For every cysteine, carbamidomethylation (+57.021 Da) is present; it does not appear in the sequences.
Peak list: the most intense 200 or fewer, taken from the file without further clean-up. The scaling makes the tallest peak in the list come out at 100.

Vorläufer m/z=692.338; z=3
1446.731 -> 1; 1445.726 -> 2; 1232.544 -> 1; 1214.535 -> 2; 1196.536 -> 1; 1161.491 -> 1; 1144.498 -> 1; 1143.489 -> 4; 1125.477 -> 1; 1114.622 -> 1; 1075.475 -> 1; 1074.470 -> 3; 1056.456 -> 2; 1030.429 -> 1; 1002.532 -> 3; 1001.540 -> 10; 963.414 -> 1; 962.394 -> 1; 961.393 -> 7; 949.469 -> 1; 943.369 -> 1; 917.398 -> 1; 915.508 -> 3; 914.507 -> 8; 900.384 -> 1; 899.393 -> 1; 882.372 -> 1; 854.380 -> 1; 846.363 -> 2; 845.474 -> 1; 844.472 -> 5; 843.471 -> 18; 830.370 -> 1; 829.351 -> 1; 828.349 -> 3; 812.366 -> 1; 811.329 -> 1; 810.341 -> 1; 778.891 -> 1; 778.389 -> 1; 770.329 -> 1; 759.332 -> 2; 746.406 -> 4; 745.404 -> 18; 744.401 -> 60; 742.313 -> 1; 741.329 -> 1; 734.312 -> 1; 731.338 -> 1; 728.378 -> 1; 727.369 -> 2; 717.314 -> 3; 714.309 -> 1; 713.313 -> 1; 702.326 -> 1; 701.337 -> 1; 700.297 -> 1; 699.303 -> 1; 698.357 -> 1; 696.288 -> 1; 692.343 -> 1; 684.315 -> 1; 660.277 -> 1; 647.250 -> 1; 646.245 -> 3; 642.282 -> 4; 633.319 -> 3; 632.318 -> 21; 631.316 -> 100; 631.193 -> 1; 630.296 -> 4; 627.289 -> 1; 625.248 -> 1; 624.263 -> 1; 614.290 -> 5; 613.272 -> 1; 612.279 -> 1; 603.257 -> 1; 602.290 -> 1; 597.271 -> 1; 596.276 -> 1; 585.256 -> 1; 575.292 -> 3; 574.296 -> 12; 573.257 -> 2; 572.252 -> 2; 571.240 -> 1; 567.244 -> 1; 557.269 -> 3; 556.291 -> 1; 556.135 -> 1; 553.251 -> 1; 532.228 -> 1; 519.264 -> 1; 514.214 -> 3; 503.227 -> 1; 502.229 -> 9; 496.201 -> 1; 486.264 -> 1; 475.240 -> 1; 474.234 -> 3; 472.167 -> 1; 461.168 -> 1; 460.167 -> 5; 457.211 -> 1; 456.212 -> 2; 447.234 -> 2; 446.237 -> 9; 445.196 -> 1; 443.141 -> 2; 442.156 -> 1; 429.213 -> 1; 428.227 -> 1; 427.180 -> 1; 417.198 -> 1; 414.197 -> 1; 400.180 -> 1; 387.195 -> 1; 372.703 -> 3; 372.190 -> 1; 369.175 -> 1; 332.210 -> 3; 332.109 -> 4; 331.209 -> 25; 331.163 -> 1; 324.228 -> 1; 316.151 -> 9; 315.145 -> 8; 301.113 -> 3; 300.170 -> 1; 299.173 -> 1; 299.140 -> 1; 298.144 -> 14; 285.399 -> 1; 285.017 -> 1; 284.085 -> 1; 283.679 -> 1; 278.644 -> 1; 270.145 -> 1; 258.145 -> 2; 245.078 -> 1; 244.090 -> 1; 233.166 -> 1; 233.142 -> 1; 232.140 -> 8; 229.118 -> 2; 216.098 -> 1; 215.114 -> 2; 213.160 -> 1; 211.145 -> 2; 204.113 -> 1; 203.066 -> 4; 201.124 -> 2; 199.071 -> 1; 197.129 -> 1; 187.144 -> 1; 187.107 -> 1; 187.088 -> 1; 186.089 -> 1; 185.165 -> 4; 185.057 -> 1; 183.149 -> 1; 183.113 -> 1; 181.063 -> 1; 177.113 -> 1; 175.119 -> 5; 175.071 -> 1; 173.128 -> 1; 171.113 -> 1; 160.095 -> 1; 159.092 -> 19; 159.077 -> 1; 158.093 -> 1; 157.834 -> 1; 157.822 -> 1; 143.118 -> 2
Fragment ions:
175.12,y1 +R
232.14,y2 +G
331.21,y3 +V
446.24,y4 +D
574.30,y5 +Q
631.32,y6 +G
744.40,y7 +I
372.70,y7++
843.47,y8 +V
914.51,y9 +A
1001.54,y10 +S
1114.62,y11 +L
1445.73,y14 +SED
203.07,b2 +DS
316.15,b3 +L
502.23,b4 +W
717.31,b6 +QS
846.36,b7 +E
961.39,b8 +D
1074.47,b9 +L
1232.54,b11 +SA
158.09,y1-NH3
215.11,y2-NH3
428.23,y4-H2O
429.21,y4-NH3
557.27,y5-NH3
278.64,y5-H2O++
614.29,y6-NH3
727.37,y7-NH3
778.39,y15-H2O++
185.06,b2-H2O
298.14,b3-H2O
612.28,b5-H2O
700.30,b6-NH3
828.35,b7-H2O
1056.46,b9-H2O
1143.49,b10-H2O
1214.54,b11-H2O
175.07,a2
474.23,a4
692.34,p+++
143.12,internal AV-CO
159.08,internal SA
171.11,internal AV
173.13,internal SL-CO
183.11,internal SL-H2O
185.17,internal VI-CO
186.09,internal GQ
201.12,internal SL
213.16,internal VI
216.10,internal QS
229.12,internal DL
245.08,internal ED
258.15,internal SAV
299.17,internal IGQ
300.17,internal LW
301.11,internal GQD
315.15,internal WQ
332.11,internal SED
400.18,internal GQDV
414.20,internal IGQD
445.20,internal SEDL
460.17,internal QSED
159.09,immonium W
160.10,immonium W isotope
233.14,y2 isotope
332.21,y3 isotope
461.17,internal QSED isotope
475.24,a4 isotope
632.32,y6 isotope
633.32,y6 2nd isotope
728.38,y7-NH3 isotope
745.40,y7 isotope
746.41,y7 2nd isotope
778.89,y15-H2O++ isotope
829.35,b7-H2O isotope
844.47,y8 isotope
845.47,y8 2nd isotope
915.51,y9 isotope
962.39,b8 isotope
1075.48,b9 isotope
1144.50,b10-H2O isotope
1446.73,y14 isotope
Top hit: DSLWQSEDLSAVIGQDVGR
Est. probability: 99%
Formula: C88H139N25O33
Calculated monoisotopic mass: 2073.9967 Da
Share of listed intensity explained: 83%
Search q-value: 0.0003
Order not fixed by the main ion series: D1-S2

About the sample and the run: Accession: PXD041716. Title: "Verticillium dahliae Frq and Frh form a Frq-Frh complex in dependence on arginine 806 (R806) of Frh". The origin of the sample is Verticillium dahliae JR2. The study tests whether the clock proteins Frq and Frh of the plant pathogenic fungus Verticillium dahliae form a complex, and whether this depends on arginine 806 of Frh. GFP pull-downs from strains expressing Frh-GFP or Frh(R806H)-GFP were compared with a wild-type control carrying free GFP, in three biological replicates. Experimental condition: strain: JR2; material: mycelium; medium: simulated xylem medium (liquid); time: 2 days. The digestion used trypsin. Instrument: Q Exactive HF, HCD.